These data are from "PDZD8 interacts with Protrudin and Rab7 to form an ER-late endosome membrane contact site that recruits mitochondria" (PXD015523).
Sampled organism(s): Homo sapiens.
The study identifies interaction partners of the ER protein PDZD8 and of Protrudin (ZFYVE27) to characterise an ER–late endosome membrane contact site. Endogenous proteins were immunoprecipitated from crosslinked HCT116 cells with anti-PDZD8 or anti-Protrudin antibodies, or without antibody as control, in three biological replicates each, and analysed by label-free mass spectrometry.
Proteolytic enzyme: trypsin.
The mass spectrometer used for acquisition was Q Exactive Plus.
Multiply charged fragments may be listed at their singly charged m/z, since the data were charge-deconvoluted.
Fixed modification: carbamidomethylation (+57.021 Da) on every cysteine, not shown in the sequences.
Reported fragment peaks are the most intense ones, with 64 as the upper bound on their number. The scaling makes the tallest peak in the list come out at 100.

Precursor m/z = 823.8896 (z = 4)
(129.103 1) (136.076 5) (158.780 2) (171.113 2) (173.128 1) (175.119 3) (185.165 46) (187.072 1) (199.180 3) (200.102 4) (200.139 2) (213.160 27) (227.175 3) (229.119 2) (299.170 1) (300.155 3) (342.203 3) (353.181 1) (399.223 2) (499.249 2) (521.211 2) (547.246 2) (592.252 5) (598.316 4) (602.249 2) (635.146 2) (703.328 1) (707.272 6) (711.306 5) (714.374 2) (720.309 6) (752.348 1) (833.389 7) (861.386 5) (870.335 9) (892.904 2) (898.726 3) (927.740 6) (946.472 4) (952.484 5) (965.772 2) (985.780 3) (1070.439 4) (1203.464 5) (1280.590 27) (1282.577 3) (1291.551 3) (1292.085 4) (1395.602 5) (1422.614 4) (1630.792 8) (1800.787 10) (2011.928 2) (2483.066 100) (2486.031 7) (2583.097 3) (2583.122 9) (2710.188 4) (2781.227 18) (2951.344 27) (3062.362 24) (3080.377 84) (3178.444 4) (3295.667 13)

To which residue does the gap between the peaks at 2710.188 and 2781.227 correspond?
gap=71.039; residue=alanine (A); residue mass=71.037

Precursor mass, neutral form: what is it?
3291.529 Da, found by subtracting 1.00728 from the m/z and multiplying the difference by 4.

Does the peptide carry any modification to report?
No, none.

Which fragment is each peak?
y1 at 175.119 | y4 at 547.246 | y5 at 707.272 | y6 at 870.335 | y8 at 1070.439 | y10 at 1280.590 | y11 at 1395.602 | y20 at 2483.066 | y21++ at 1291.551 | y21+++ at 861.386 | y22 at 2710.188 | y23 at 2781.227 | y23+++ at 927.740 | y25 at 2951.344 | y26 at 3080.377 | b2 at 213.160 | b3 at 342.203 | b4 at 399.223 | y21-H2O++ at 1282.577 | y26-H2O at 3062.362 | a2 at 185.165 | int(GL) at 171.113 | int(EG) at 187.072 | int(AQ) at 200.102 | int(VE) at 229.119 | int(AQV) at 299.170 | int(EGL) at 300.155 | imm. Y at 136.076

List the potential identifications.
LVEGLAQVPQGHCEEHLDPLSIYCEQDR
Probability: 99%

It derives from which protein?
Tripartite motif-containing protein 72 (TRIM72, Q6ZMU5), residues 74 to 101.